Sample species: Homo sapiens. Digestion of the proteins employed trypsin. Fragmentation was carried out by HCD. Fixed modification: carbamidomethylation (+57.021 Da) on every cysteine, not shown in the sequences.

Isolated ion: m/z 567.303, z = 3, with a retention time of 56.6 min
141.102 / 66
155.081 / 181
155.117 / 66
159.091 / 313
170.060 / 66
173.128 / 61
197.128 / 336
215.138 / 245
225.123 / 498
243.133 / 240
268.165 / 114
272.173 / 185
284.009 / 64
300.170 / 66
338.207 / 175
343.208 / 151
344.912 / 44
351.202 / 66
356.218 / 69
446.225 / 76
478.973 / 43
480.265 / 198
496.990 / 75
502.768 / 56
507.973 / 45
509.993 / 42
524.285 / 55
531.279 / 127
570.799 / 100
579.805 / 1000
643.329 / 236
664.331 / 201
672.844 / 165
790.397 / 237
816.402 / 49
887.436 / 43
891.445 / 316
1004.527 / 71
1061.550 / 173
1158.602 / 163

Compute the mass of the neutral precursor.
By the relation M = (m/z − 1.00728) × 3, M is 1698.887 Da.

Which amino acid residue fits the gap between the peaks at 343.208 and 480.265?
A residue mass of 137.059, that of histidine (H), matches the observed gap of 137.057.

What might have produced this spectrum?
(+42.01)-SLLWPGLTFYHAPR
Probability: 0.99

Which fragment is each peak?
579.805 [y10(2+)], 225.123 [b2-H2O], 891.445 [y7], 159.091 [immonium W], 215.138 [a2], 243.133 [b2], 790.397 [y6], 643.329 [y5], 664.331 [y11-NH3(2+)], 480.265 [y4], 272.173 [y2], 155.081 [int PG], 338.207 [b3-H2O], 1061.550 [y9], 672.844 [y11(2+)], 1158.602 [y10], 343.208 [y3], 531.279 [y9(2+)], 268.165 [int PGL], 570.799 [y10-H2O(2+)], 446.225 [y7(2+)], 1004.527 [y8], 356.218 [b3], 300.170 [int LW], 502.768 [y8(2+)], 524.285 [b4-H2O]

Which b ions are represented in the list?
b2 and b3.